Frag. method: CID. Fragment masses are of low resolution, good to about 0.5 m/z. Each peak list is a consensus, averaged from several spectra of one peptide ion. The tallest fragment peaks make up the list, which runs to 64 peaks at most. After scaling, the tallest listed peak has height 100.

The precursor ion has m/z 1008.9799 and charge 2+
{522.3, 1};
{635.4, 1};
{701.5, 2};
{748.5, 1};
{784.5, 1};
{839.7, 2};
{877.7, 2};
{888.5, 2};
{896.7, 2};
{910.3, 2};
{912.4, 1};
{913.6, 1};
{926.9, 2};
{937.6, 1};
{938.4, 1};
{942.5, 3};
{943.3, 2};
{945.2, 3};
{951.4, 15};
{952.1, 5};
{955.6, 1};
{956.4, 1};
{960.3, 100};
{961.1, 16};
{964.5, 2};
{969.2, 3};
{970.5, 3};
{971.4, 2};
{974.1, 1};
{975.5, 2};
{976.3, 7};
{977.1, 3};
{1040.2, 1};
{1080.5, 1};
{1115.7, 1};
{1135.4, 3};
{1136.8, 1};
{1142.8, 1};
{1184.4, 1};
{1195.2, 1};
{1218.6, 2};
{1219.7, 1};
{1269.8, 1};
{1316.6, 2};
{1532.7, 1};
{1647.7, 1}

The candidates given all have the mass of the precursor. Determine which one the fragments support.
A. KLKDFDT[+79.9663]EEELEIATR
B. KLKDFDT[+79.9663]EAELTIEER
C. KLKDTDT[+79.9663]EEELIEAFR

C fits best.

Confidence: very high
Peaks accounted for:
ion	m/z
b6	701.5
b7-H3PO4	784.5
y14++	888.5
b8-H3PO4	913.6
y15++	945.2
parent-H3PO4++	960.3
y9	1135.4
y10-H3PO4	1218.6
y10-H3PO4 isotope	1219.7